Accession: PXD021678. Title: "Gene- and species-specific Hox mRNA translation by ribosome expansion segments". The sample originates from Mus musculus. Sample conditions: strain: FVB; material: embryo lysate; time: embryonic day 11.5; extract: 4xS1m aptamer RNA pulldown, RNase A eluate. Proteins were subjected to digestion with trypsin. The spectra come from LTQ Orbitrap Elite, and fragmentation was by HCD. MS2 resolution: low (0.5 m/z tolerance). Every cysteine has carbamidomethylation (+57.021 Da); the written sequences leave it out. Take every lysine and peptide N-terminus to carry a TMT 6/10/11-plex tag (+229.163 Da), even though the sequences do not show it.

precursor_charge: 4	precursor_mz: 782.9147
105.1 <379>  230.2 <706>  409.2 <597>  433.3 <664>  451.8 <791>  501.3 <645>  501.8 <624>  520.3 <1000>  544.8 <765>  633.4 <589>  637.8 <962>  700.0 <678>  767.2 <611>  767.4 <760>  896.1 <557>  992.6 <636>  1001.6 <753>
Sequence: RTENSLASGEASAM[Oxidation]KEETELSGK
Estimated confidence: 90%
PTMs: oxidation on M14
Elemental formula: C121[13C]12H225N32[15N]3O48S
Precursor error: +0.7 ppm
Bond coverage: 8 of 22
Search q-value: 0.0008
Taxon: Mus musculus
Measured neutral mass: 3127.630 Da
Order taken from the database: R1-S5, L6-A7, G9-E10, A11-E16, E17-E19, G22-K23
Peak assignments: 433.3 [y2], 520.3 [y3], 633.4 [y4], 992.6 [y7], 409.2 [b5(2+)], 1001.6 [b7], 501.3 [b7(2+)], 544.8 [b8(2+)], 637.8 [b10(2+)]